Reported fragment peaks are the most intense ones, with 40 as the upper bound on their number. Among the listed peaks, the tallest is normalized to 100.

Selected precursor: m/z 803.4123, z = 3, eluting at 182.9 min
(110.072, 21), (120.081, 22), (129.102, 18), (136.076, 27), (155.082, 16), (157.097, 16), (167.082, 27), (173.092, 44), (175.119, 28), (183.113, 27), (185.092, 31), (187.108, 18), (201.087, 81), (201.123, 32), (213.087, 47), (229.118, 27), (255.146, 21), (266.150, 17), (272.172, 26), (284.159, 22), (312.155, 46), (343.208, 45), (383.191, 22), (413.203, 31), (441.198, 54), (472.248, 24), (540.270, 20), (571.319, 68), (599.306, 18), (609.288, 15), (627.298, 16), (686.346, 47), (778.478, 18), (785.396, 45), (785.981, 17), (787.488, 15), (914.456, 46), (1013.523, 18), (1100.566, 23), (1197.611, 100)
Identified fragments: int PS-CO at 157.10 | int PS-H2O at 167.08 | a2 at 173.09 | y1 at 175.12 | int VT-H2O at 183.11 | int PS at 185.09 | int VS at 187.11 | b2 at 201.09 | int VT at 201.12 | int PD at 213.09 | int EV at 229.12 | y2-NH3 at 255.15 | int PSV-H2O at 266.15 | y2 at 272.17 | int PSV at 284.16 | int PDV at 312.16 | y3 at 343.21 | b4-H2O at 383.19 | int PSVE at 413.20 | int PDVE at 441.20 | b5 at 472.25 | int PDVEV at 540.27 | y5 at 571.32 | y11^2 at 599.31 | int PDVEVS at 627.30 | y6 at 686.35 | y8 at 914.46 | y9 at 1013.52 | y10 at 1100.57 | y11 at 1197.61
Suggested sequence: AEVTAPDVEVSLPSVEVDVEAPR (0.70); or AEVTAPDVEVSLPSVEVDVQ(deam)APR (0.20)
Precursor neutral mass: 2407.215 Da

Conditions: Species of origin: Homo sapiens. Experimental condition: strain: HUVEC (primary human umbilical vein endothelial cells); material: endothelial cells; extract: cytoplasmic protein fraction; treatment: untreated control; method: Q Exactive, data-dependent acquisition, label-free. Digestion protease: trypsin. Fragmentation used: HCD.